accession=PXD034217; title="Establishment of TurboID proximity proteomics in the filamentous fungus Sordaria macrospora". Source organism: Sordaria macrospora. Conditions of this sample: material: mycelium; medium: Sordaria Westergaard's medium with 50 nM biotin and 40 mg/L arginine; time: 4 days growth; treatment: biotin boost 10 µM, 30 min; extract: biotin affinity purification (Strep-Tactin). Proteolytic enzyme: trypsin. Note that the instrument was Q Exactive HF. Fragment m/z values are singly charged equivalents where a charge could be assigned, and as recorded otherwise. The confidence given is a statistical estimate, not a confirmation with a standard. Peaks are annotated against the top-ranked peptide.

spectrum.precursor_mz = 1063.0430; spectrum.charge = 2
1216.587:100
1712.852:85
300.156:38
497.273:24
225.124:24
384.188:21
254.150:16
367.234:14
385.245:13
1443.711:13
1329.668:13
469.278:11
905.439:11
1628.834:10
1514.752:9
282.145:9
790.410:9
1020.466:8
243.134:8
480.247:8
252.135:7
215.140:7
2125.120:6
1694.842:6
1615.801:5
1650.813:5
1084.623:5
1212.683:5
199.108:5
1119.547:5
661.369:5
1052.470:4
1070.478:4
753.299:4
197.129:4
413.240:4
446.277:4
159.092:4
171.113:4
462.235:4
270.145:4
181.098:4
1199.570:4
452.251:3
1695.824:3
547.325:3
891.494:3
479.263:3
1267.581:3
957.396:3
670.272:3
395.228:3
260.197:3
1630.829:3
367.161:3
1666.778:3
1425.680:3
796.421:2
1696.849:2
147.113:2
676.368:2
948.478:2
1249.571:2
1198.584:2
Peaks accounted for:
ion	m/z
y1	147.11
y2	260.20
y3	446.28
y4	547.33
y5	661.37
y6	790.41
y7	905.44
y8	1020.47
y10	1216.59
y11	1329.67
y12	1443.71
y13	1514.75
y14	1615.80
y15	1712.85
b2	243.13
b3	300.16
b4	413.24
b8	796.42
y10-H2O	1198.58
y10-NH3	1199.57
y15-H2O	1694.84
y15-NH3	1695.82
b2-H2O	225.12
b3-H2O	282.15
b4-H2O	395.23
b9-H2O	891.49
a2	215.14
a4	385.25
int LG	171.11
int PT-H2O	181.10
int PV	197.13
int PT	199.11
int PTA-H2O	252.14
int PTA	270.15
int PTAN	384.19
int PTANL	497.27
int PVDDEN	670.27
imm W	159.09
Likeliest peptide: ELGIPTANLPVDDENTWIK
ID confidence: 0.99
Modified residues: none
Mass error: -1.2 ppm
Bond coverage: 16 of 18
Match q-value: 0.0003
From protein: Riboflavin kinase (SMACR_06141, A0A8S8ZJ28)
Taxon: Sordaria macrospora
Observed mass: 2124.071 Da
Residues whose order the peaks leave open: E1-L2, P10-V11